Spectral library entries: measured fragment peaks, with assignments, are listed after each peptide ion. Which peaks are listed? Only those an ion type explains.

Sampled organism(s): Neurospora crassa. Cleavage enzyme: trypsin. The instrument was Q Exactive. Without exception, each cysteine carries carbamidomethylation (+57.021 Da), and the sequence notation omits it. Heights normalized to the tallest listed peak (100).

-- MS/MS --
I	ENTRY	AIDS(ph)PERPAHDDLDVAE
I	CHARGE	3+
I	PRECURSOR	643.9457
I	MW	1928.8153
#mass | rel_int % | annotation
102.055 | 19 | immonium E
110.072 | 10 | immonium H
130.050 | 38 | y1-H2O
148.060 | 100 | y1
157.134 | 40 | a2
185.128 | 11 | b2
201.087 | 5 | y2-H2O
219.098 | 30 | y2
229.118 | 2 | internal ID
368.119 | 2 | internal HDD
369.177 | 4 | b4-H3PO4
421.185 | 2 | internal PAHD
528.763 | 4 | b10-H3PO4++
536.207 | 2 | internal PAHDD
586.281 | 1 | b11-H3PO4++
595.278 | 2 | b6-H3PO4
635.275 | 4 | b11++
692.784 | 7 | b12++
700.330 | 4 | b13-H3PO4++
751.373 | 6 | b7-H3PO4
757.846 | 47 | b14-H3PO4++
806.837 | 12 | b14++
849.358 | 7 | b7
919.456 | 2 | b9-H3PO4
1056.526 | 2 | b10-H3PO4
Estimated confidence: 99%

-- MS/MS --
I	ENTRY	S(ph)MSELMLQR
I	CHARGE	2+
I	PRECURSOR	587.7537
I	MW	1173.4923
#mass | rel_int % | annotation
101.071 | 15 | immonium Q
102.055 | 19 | immonium E
104.053 | 20 | immonium M
112.087 | 19 | immonium R-NH3
158.092 | 18 | y1-NH3
175.119 | 100 | y1
201.070 | 13 | b2-H3PO4
286.151 | 18 | y2-NH3
288.101 | 23 | b3-H3PO4
299.048 | 10 | b2
303.178 | 25 | y2
399.237 | 9 | y3-NH3
416.263 | 41 | y3
417.145 | 18 | b4-H3PO4
538.766 | 10 | parent-H3PO4++
547.303 | 68 | y4
660.388 | 61 | y5
789.429 | 24 | y6
876.463 | 27 | y7
Estimated confidence: 99%